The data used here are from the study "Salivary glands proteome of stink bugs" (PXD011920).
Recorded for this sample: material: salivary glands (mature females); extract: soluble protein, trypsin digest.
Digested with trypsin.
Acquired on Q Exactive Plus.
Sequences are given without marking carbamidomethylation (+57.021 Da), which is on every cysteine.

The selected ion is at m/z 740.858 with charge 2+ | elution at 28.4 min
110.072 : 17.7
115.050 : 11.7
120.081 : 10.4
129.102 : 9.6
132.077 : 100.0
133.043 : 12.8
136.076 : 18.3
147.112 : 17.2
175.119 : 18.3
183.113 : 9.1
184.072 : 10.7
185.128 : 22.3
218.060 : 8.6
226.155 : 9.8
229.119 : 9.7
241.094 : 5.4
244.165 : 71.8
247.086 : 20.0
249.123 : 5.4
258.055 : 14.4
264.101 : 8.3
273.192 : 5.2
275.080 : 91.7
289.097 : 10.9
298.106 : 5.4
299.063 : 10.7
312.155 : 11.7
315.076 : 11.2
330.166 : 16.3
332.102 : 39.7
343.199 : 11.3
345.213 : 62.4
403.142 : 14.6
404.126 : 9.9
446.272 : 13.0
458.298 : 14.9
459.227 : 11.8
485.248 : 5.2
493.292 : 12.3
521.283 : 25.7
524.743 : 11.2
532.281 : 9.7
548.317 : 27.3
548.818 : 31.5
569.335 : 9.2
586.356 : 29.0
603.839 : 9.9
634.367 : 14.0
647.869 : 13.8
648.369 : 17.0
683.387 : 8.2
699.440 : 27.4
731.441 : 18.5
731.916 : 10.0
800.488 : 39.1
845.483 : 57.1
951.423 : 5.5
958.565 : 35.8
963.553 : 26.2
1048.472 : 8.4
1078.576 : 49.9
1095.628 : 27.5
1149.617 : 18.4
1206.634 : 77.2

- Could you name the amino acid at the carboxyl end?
  Lysine [K].

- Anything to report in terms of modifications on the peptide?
  No, there is none to report.

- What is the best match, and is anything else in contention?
  NCGADYTLQITPK (prob. 0.99)

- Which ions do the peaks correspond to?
  129.102 [y1-H2O], 133.043 [imm(C(cam))], 136.076 [imm(Y)], 147.112 [y1], 218.060 [CG internal], 226.155 [y2-H2O], 244.165 [y2], 247.086 [a2], 258.055 [b2-NH3], 275.080 [b2], 289.097 [CGA internal], 315.076 [b3-NH3], 332.102 [b3], 343.199 [TLQ internal], 345.213 [y3], 403.142 [b4], 404.126 [CGAD internal], 458.298 [y4], 586.356 [y5], 699.440 [y6], 800.488 [y7], 963.553 [y8], 1078.576 [y9], 1149.617 [y10], 1206.634 [y11]
Looks chimeric with: IAAQHLNTAISALR [z=2] - 175.119 [y1], 185.128 [b2], 446.272 [y4], 521.283 [b5], 634.367 [b6], 731.441 [y7], 845.483 [y8], 958.565 [y9], 1095.628 [y10]